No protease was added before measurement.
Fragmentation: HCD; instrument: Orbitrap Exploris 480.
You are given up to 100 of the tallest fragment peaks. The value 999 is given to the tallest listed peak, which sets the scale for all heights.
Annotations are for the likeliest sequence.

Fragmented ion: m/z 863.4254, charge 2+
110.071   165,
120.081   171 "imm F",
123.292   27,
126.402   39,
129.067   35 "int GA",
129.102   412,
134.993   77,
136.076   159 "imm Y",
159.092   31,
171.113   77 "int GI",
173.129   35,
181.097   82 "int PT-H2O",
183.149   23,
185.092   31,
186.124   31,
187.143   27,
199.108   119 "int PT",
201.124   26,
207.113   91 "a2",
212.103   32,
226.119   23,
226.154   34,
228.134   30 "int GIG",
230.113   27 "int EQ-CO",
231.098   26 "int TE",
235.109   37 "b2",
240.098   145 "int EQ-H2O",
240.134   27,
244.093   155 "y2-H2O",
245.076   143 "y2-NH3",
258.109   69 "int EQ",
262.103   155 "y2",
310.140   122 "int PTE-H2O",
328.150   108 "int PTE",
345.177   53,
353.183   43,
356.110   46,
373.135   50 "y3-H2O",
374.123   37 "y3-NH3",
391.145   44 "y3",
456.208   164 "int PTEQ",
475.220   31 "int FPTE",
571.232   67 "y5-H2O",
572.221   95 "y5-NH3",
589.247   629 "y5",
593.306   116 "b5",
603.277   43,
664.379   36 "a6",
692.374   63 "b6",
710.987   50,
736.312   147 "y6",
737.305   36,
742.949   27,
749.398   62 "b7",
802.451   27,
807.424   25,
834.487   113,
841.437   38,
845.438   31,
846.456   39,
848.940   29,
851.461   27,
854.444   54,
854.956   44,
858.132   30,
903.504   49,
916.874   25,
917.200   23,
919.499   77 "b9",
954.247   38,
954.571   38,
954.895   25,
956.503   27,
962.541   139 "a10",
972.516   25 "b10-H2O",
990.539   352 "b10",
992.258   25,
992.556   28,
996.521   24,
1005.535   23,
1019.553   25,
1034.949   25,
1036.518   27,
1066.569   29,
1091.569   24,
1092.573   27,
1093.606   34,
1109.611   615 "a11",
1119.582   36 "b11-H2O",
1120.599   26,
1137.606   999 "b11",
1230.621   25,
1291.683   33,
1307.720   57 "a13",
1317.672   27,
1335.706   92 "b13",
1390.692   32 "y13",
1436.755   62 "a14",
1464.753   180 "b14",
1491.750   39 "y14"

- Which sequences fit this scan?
  AYTTRVGIGAFPTEQD - 0.99

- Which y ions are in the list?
  y2, y3, y5, y6, y13 and y14.

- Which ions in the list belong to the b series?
  b2, b5, b6, b7, b9, b10, b11, b13 and b14.